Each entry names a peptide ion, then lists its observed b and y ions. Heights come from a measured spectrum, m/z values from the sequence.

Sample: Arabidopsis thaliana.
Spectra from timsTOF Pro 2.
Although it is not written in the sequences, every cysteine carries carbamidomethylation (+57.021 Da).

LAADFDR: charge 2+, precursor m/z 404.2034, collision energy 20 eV
256.166	6	b3
371.193	7	b4
437.214	14	y3
552.241	13	y4
623.278	100	y5
694.315	60	y6

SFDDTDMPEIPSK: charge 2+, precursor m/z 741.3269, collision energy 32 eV
234.145	69	y2
331.198	96	y3
350.135	80	b3
566.209	52	b5
670.377	90	y6
681.236	71	b6
801.417	30	y7
812.277	78	b7
916.444	100	y8
1017.492	46	y9
1132.519	7	y10
1151.456	35	b10
1248.509	40	b11

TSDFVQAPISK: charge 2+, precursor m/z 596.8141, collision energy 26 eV
304.114	100	b3
444.282	70	y4
451.182	68	b4
515.319	45	y5
550.251	54	b5
643.377	24	y6
742.446	49	y7
749.346	32	b7
889.514	15	y8
1004.541	37	y9
1046.515	35	b10
1091.573	48	y10

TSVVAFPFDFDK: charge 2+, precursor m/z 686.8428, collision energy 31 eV
387.224	58	b4
458.261	61	b5
671.304	50	y5
768.356	100	y6
915.425	78	y7
986.462	72	y8
1085.530	53	y9
1184.599	58	y10